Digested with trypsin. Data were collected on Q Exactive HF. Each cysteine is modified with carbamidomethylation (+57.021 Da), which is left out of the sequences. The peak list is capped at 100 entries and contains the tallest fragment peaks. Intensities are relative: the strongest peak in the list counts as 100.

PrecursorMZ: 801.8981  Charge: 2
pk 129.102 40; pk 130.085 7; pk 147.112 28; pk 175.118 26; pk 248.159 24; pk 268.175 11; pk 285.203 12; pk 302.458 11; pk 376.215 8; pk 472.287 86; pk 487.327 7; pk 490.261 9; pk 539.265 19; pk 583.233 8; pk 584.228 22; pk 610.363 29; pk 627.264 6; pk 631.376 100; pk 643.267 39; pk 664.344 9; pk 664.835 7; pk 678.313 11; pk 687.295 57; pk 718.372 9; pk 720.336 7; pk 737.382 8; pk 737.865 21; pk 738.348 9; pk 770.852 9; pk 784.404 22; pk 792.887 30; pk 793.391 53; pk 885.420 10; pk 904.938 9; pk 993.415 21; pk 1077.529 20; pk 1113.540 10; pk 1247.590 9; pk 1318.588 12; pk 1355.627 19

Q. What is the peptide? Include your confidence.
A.
1. KRPLDCDVENGATK | almost certain

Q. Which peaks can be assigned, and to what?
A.
147.112	y1
248.159	y2
376.215	y4
490.261	y5
718.372	y7
993.415	y9
1318.588	y12
285.203	b2
610.363	b5
885.420	b7
1113.540	b9
1355.627	b12
678.313	b12^2
129.102	y1-H2O
130.085	y1-NH3
268.175	b2-NH3
720.336	b13-NH3^2
792.887	p-H2O^2
793.391	p-NH3^2